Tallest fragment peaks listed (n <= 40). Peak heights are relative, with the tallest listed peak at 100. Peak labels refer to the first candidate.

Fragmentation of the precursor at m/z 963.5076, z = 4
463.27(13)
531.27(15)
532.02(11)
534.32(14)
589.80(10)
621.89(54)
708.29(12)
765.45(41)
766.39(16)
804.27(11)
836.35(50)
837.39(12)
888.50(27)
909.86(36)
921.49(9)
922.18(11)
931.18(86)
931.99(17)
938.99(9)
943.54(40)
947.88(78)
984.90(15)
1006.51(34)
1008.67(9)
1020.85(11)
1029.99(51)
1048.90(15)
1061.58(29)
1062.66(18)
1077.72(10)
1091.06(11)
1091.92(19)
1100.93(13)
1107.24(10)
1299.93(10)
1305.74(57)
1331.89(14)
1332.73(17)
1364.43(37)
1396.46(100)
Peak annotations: y2 +SK(tmt) (463.27); y3 +A (534.32); y5 +SS (708.29); y6 +G (765.45); y7 +A (836.35); y9 +PQ (1061.58); y9++ (531.27); y17++ (984.90); y19++ +IV (1091.06); b8++ (621.89); b21++ (1331.89); b21+++ (888.50); b22+++ +Q (931.18); b25+++ +PQA (1029.99); b26+++ +G (1048.90); b27+++ +S (1077.72); y6 13C (766.39); y7 13C (837.39); y9 13C (1062.66)
ID: (tmt)-QRLQVM(ox)IQPSEDIVRPENGPEQPQAGSSASK(tmt), high, 90%
Molecular formula: C157[13C]8H274N46[15N]2O55S
Precursor error: -0.9 ppm
Cleavages seen: 11 of 30
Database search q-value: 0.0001
From protein: Sodium- and chloride-dependent GABA transporter 1 (Slc6a1, P31648)
Position in protein: 565-595
Protein's organism: Mus musculus

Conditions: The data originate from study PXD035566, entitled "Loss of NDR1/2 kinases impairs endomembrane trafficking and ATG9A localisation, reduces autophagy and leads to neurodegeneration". The biological source of the sample is Mus musculus. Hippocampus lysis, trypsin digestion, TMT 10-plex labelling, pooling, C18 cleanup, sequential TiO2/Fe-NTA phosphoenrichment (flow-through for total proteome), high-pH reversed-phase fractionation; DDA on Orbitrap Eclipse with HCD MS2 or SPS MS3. Recorded for this sample: strain: C57BL/6J background; material: hippocampus; time: postnatal day 20; extract: total proteome (phospho-enrichment flow-through), high-pH reversed-phase fraction; tmt mix: 5 control and 5 Ndr1/2 double knockout hippocampi; fraction: high-pH fraction 4. Protease: trypsin. The measurements used Orbitrap Eclipse as the mass spectrometer and CID for fragmentation. Fragment m/z values are accurate only to about 0.5.